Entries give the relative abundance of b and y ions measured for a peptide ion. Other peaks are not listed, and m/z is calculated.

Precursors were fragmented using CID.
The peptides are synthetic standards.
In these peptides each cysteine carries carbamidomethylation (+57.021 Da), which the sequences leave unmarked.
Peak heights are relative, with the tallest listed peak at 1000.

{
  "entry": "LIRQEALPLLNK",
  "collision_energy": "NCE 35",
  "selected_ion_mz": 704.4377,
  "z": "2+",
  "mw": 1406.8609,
  "peak_list": [[227.175, 13, "b(2)"], [261.156, 122, "y(2)"], [349.234, 1, "y(6)^2"], [356.211, 7, "b(6)^2"], [374.240, 95, "y(3)"], [383.277, 34, "b(3)"], [384.753, 4, "y(7)^2"], [412.753, 6, "b(7)^2"], [461.279, 85, "b(8)^2"], [487.324, 18, "y(4)"], [511.335, 12, "b(4)"], [513.303, 4, "y(9)^2"], [517.821, 88, "b(9)^2"], [574.364, 44, "b(10)^2"], [584.377, 548, "y(5)"], [591.354, 36, "y(10)^2"], [631.385, 20, "b(11)^2"], [640.378, 137, "b(5)"], [647.896, 13, "y(11)^2"], [697.461, 51, "y(6)"], [711.415, 78, "b(6)"], [768.498, 66, "y(7)"], [824.499, 1000, "b(7)"], [897.540, 11, "y(8)"], [921.552, 42, "b(8)"], [1025.599, 33, "y(9)"], [1034.636, 331, "b(9)"], [1147.720, 423, "b(10)"], [1181.700, 9, "y(10)"], [1261.763, 127, "b(11)"], [1294.784, 1, "y(11)"]]
}

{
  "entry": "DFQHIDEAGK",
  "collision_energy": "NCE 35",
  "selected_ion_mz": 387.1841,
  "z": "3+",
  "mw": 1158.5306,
  "peak_list": [[138.089, 15, "y(3)^2"], [147.113, 82, "y(1)"], [202.611, 18, "y(4)^2"], [204.134, 92, "y(2)"], [260.124, 33, "y(5)^2"], [263.103, 454, "b(2)"], [264.614, 78, "b(4)^2"], [275.171, 286, "y(3)"], [316.666, 145, "y(6)^2"], [321.156, 59, "b(5)^2"], [378.669, 1000, "b(6)^2"], [391.161, 7, "b(3)"], [404.214, 225, "y(4)"], [443.190, 48, "b(7)^2"], [449.225, 564, "y(8)^2"], [478.709, 30, "b(8)^2"], [507.220, 16, "b(9)^2"], [519.241, 291, "y(5)"], [522.759, 551, "y(9)^2"], [528.220, 151, "b(4)"], [632.325, 130, "y(6)"], [641.304, 66, "b(5)"], [756.331, 12, "b(6)"], [769.384, 19, "y(7)"], [885.374, 13, "b(7)"]]
}

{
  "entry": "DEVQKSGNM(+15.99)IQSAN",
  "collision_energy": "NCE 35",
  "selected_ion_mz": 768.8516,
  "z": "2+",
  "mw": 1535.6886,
  "peak_list": [[245.077, 196, "b(2)"], [291.130, 195, "y(3)"], [344.145, 259, "b(3)"], [372.680, 2, "b(7)^2"], [419.188, 277, "y(4)"], [429.701, 7, "b(8)^2"], [472.204, 293, "b(4)"], [503.219, 43, "b(9)^2"], [532.273, 189, "y(5)"], [533.253, 46, "y(10)^2"], [559.761, 80, "b(10)^2"], [597.283, 275, "y(11)^2"], [600.299, 226, "b(5)"], [623.790, 252, "b(11)^2"], [646.817, 860, "y(12)^2"], [667.306, 374, "b(12)^2"], [679.308, 152, "y(6)"], [687.331, 293, "b(6)"], [702.825, 1000, "b(13)^2"], [711.338, 524, "y(13)^2"], [744.352, 171, "b(7)"], [793.351, 144, "y(7)"], [850.372, 237, "y(8)"], [858.395, 168, "b(8)"], [937.404, 735, "y(9)"], [1005.431, 326, "b(9)"], [1065.499, 566, "y(10)"], [1118.515, 724, "b(10)"], [1193.558, 131, "y(11)"], [1246.573, 806, "b(11)"], [1292.626, 10, "y(12)"], [1333.605, 99, "b(12)"], [1404.642, 28, "b(13)"]]
}

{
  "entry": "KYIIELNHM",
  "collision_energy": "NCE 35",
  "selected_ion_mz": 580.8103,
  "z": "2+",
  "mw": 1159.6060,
  "peak_list": [[287.117, 161, "y(2)"], [292.166, 161, "b(2)"], [322.147, 2, "y(5)^2"], [324.192, 6, "b(5)^2"], [378.689, 4, "y(6)^2"], [401.160, 155, "y(3)"], [405.250, 251, "b(3)"], [435.231, 21, "y(7)^2"], [437.755, 3, "b(7)^2"], [506.285, 1000, "b(8)^2"], [514.244, 356, "y(4)"], [516.763, 204, "y(8)^2"], [518.334, 325, "b(4)"], [643.287, 418, "y(5)"], [647.376, 187, "b(5)"], [756.371, 713, "y(6)"], [760.460, 141, "b(6)"], [869.455, 863, "y(7)"], [874.503, 280, "b(7)"], [1011.562, 88, "b(8)"], [1032.518, 986, "y(8)"]]
}

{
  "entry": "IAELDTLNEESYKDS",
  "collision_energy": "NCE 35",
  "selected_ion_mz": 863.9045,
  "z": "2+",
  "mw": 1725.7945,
  "peak_list": [[314.171, 83, "b(3)"], [349.172, 198, "y(3)"], [427.255, 73, "b(4)"], [429.180, 44, "y(7)^2"], [486.201, 3, "y(8)^2"], [512.235, 134, "y(4)"], [542.282, 114, "b(5)"], [593.267, 5, "y(10)^2"], [599.267, 305, "y(5)"], [643.330, 123, "b(6)"], [650.781, 4, "y(11)^2"], [707.323, 22, "y(12)^2"], [728.310, 198, "y(6)"], [753.870, 59, "b(13)^2"], [756.414, 197, "b(7)"], [771.844, 155, "y(13)^2"], [807.362, 40, "y(14)^2"], [811.383, 1000, "b(14)^2"], [857.352, 2, "y(7)"], [870.457, 33, "b(8)"], [971.395, 498, "y(8)"], [999.499, 135, "b(9)"], [1084.479, 187, "y(9)"], [1128.542, 220, "b(10)"], [1185.527, 286, "y(10)"], [1215.574, 90, "b(11)"], [1300.554, 340, "y(11)"], [1378.637, 303, "b(12)"], [1413.638, 156, "y(12)"], [1506.732, 42, "b(13)"], [1542.681, 74, "y(13)"], [1613.718, 16, "y(14)"], [1621.759, 1, "b(14)"]]
}

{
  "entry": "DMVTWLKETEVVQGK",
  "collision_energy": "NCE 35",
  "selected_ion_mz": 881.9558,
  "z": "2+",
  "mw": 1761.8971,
  "peak_list": [[247.075, 2, "b(2)"], [332.193, 171, "y(3)"], [346.143, 48, "b(3)"], [431.261, 239, "y(4)"], [445.235, 9, "y(8)^2"], [447.191, 87, "b(4)"], [502.250, 24, "b(8)^2"], [509.282, 71, "y(9)^2"], [530.330, 184, "y(5)"], [565.824, 45, "y(10)^2"], [617.295, 42, "b(10)^2"], [633.270, 103, "b(5)"], [658.864, 176, "y(11)^2"], [659.372, 204, "y(6)"], [666.829, 63, "b(11)^2"], [709.388, 406, "y(12)^2"], [716.363, 47, "b(12)^2"], [746.354, 260, "b(6)"], [758.922, 192, "y(13)^2"], [760.420, 361, "y(7)"], [780.392, 26, "b(13)^2"], [824.442, 978, "y(14)^2"], [874.449, 22, "b(7)"], [889.463, 289, "y(8)"], [1003.492, 217, "b(8)"], [1017.557, 1000, "y(9)"], [1104.539, 96, "b(9)"], [1130.642, 681, "y(10)"], [1233.582, 166, "b(10)"], [1316.721, 275, "y(11)"], [1332.650, 172, "b(11)"], [1417.769, 263, "y(12)"], [1431.719, 215, "b(12)"], [1516.837, 20, "y(13)"], [1559.777, 151, "b(13)"], [1616.799, 63, "b(14)"]]
}

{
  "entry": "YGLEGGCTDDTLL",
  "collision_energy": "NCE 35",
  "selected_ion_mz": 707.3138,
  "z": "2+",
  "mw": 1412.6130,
  "peak_list": [[245.186, 87, "y(2)"], [334.176, 29, "b(3)"], [346.234, 28, "y(3)"], [461.261, 41, "y(4)"], [463.219, 163, "b(4)"], [520.240, 24, "b(5)"], [576.288, 305, "y(5)"], [577.262, 81, "b(6)"], [677.335, 173, "y(6)"], [737.292, 142, "b(7)"], [837.366, 58, "y(7)"], [838.340, 91, "b(8)"], [894.387, 38, "y(8)"], [951.409, 189, "y(9)"], [953.367, 161, "b(9)"], [1068.394, 94, "b(10)"], [1080.451, 57, "y(10)"], [1169.442, 1000, "b(11)"], [1282.526, 543, "b(12)"]]
}

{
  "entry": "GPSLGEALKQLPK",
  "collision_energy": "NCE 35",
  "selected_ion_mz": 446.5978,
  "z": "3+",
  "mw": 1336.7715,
  "peak_list": [[147.113, 3, "y(1)"], [155.081, 324, "b(2)"], [242.114, 49, "b(3)"], [243.158, 7, "y(4)^2"], [244.166, 21, "y(2)"], [307.205, 4, "y(5)^2"], [355.198, 43, "b(4)"], [357.250, 4, "y(3)"], [363.747, 6, "y(6)^2"], [399.266, 62, "y(7)^2"], [412.219, 4, "b(5)"], [463.787, 27, "y(8)^2"], [485.308, 14, "y(4)"], [492.298, 509, "y(9)^2"], [541.262, 8, "b(6)"], [547.814, 9, "b(11)^2"], [548.840, 384, "y(10)^2"], [592.356, 1000, "y(11)^2"], [596.340, 5, "b(12)^2"], [612.299, 34, "b(7)"], [613.403, 9, "y(5)"], [725.383, 3, "b(8)"], [726.487, 3, "y(6)"], [797.524, 4, "y(7)"], [853.478, 3, "b(9)"], [926.567, 1, "y(8)"], [981.536, 1, "b(10)"], [983.588, 1, "y(9)"], [1094.620, 1, "b(11)"]]
}

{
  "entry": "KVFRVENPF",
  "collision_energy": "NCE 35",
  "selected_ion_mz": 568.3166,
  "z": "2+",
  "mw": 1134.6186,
  "peak_list": [[166.086, 6, "y(1)"], [228.171, 25, "b(2)"], [263.139, 927, "y(2)"], [266.174, 1, "b(4)^2"], [315.708, 6, "b(5)^2"], [375.239, 10, "b(3)"], [377.182, 139, "y(3)"], [380.229, 14, "b(6)^2"], [437.251, 124, "b(7)^2"], [454.735, 18, "y(7)^2"], [485.777, 560, "b(8)^2"], [504.269, 30, "y(8)^2"], [506.225, 11, "y(4)"], [531.340, 58, "b(4)"], [605.293, 9, "y(5)"], [630.409, 80, "b(5)"], [759.451, 369, "b(6)"], [761.394, 60, "y(6)"], [873.494, 1000, "b(7)"], [908.462, 391, "y(7)"], [970.547, 2, "b(8)"], [1007.531, 346, "y(8)"]]
}

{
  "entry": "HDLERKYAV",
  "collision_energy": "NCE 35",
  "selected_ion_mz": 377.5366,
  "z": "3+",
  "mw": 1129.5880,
  "peak_list": [[118.086, 108, "y(1)"], [127.050, 1, "b(2)^2"], [189.123, 77, "y(2)"], [240.644, 4, "y(4)^2"], [248.114, 1, "b(4)^2"], [253.093, 275, "b(2)"], [318.695, 253, "y(5)^2"], [326.164, 48, "b(5)^2"], [352.187, 22, "y(3)"], [366.177, 82, "b(3)"], [383.216, 17, "y(6)^2"], [390.212, 128, "b(6)^2"], [439.758, 404, "y(7)^2"], [471.743, 264, "b(7)^2"], [480.282, 17, "y(4)"], [495.220, 106, "b(4)"], [497.272, 479, "y(8)^2"], [507.262, 1000, "b(8)^2"], [636.383, 14, "y(5)"], [651.321, 6, "b(5)"], [765.425, 3, "y(6)"], [779.416, 25, "b(6)"], [878.509, 6, "y(7)"]]
}